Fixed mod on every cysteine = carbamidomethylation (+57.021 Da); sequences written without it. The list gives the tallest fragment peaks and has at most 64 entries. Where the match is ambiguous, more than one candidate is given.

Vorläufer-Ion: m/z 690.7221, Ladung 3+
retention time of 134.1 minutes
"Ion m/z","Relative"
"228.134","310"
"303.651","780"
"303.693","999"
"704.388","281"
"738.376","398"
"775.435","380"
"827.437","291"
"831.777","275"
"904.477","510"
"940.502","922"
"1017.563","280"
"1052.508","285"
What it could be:
#1 LPKENSASLIIEAMEALIK - fairly high
Monoisotopic mass: 2069.1442 Da
Error: +0.1 ppm
Explained intensity: 47%
Backbone bonds with an ion: 6 of 18
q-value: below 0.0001
Protein's organism: Streptococcus mutans
Measured neutral mass: 2069.144 Da
Order taken from the database: L1-S8, M14-K19
Assigned peaks: {"b9": 940.502, "y8": 904.477, "y7": 775.435, "b8": 827.437, "y6": 704.388, "y9": 1017.563}

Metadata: This one is from Streptococcus mutans serotype C. The proteins underwent trypsin digestion. Acquisition instrument: Q Exactive HF.